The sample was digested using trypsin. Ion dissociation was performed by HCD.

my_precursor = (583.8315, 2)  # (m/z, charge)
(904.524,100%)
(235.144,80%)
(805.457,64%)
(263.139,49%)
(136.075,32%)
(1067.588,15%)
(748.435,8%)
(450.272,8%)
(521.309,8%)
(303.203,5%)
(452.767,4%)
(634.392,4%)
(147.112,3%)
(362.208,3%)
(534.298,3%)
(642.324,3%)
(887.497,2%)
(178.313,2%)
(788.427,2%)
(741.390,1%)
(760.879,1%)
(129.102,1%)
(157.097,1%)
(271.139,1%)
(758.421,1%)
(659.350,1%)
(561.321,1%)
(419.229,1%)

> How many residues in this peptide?
Residues: 11.

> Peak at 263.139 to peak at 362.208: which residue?
The step is 99.069; valine (V) has residue mass 99.068 and matches it.

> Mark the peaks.
y1-18 129.10; immonium Y 136.08; y1 147.11; VG internal 157.10; a2 235.14; b2 263.14; VGN internal 271.14; y3 303.20; b3 362.21; b4 419.23; y4 450.27; y9(2+) 452.77; y5 521.31; y10(2+) 534.30; y6 634.39; y7 748.44; y8-17 788.43; y8 805.46; y9-17 887.50; y9 904.52; y10 1067.59

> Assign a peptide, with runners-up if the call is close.
VYVGNLAFGVK
P(correct): 0.99

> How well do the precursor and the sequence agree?
Expected m/z 583.8320; deviation -0.9 ppm.

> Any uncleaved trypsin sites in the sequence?
Missed sites: 0.

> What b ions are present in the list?
b2, b3 and b4.